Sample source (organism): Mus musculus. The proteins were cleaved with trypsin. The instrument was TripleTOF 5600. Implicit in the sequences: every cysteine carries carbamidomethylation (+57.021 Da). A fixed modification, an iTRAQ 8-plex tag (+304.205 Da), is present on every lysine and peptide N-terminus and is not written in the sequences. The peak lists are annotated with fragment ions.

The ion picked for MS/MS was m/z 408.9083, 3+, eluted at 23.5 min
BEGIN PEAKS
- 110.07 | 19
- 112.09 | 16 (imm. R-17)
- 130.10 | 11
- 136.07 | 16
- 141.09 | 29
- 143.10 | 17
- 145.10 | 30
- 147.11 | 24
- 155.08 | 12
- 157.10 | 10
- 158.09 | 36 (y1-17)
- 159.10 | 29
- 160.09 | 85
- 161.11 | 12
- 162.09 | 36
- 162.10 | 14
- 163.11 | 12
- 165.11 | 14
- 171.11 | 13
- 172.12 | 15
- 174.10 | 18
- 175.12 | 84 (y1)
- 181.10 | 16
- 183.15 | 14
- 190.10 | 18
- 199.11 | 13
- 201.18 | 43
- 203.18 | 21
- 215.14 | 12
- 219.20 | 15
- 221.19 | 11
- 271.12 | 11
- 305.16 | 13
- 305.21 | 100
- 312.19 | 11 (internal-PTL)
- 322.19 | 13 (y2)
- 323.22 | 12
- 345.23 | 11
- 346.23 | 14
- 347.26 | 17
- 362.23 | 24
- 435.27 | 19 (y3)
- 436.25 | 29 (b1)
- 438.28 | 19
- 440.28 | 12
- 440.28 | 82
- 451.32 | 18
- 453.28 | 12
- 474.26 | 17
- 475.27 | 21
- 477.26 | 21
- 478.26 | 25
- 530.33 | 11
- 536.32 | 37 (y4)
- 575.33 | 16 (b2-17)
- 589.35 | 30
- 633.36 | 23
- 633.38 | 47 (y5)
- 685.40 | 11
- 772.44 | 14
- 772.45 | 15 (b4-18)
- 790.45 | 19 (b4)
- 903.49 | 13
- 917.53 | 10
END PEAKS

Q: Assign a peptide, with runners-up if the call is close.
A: MRPTLFR (prob. 99%)